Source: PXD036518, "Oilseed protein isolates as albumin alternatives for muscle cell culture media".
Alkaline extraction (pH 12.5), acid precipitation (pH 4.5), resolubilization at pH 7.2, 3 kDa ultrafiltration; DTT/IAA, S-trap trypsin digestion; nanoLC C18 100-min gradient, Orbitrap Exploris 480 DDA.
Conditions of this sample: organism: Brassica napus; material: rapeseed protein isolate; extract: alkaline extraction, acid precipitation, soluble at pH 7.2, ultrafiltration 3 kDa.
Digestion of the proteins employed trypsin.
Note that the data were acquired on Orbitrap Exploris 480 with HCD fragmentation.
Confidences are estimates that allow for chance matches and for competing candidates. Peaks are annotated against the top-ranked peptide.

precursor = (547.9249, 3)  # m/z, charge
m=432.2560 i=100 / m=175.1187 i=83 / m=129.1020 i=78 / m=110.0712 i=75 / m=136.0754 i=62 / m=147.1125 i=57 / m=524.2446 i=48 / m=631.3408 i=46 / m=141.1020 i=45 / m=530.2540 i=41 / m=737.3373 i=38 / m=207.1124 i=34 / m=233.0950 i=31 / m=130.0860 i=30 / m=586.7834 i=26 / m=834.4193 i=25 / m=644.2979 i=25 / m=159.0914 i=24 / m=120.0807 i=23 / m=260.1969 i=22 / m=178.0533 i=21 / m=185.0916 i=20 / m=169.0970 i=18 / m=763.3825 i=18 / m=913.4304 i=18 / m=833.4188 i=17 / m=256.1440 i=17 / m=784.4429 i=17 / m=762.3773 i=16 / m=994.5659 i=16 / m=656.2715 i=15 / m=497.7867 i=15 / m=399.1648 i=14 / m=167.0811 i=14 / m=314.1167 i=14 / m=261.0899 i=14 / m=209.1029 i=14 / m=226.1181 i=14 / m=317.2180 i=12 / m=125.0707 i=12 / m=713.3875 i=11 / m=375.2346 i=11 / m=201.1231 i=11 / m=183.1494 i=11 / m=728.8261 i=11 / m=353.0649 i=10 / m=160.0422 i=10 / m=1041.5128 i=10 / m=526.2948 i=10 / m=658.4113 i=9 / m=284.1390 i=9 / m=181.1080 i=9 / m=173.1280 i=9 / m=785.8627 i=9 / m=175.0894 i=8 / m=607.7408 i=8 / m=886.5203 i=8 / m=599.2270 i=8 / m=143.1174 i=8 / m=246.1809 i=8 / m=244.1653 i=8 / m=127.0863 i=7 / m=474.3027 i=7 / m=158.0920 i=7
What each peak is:
  147.1125 y(1) +K
  260.1969 y(2) +I
  526.2948 y(4) +HE
  913.4304 y(7) +EEE
  1041.5128 y(8) +K
  586.7834 y(9)^2 +M
  644.2979 y(10)^2 +D
  737.3373 y(11)^2 +W
  785.8627 y(12)^2 +P
  524.2446 y(12)^3
  169.0970 b(2) +AP
  129.1020 y(1)-18
  130.0860 y(1)-17
  728.8261 y(11)-17^2
  141.1020 a(2)
  399.1648 int PWD
  110.0712 imm. H
  159.0914 imm. W
What it could be:
* APWDMKEEEHEIK: 99%
Formula: C72H108N18O24S
Error: +1.5 ppm
Share of listed intensity explained: 38%
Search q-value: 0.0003
Measured neutral mass: 1640.753 Da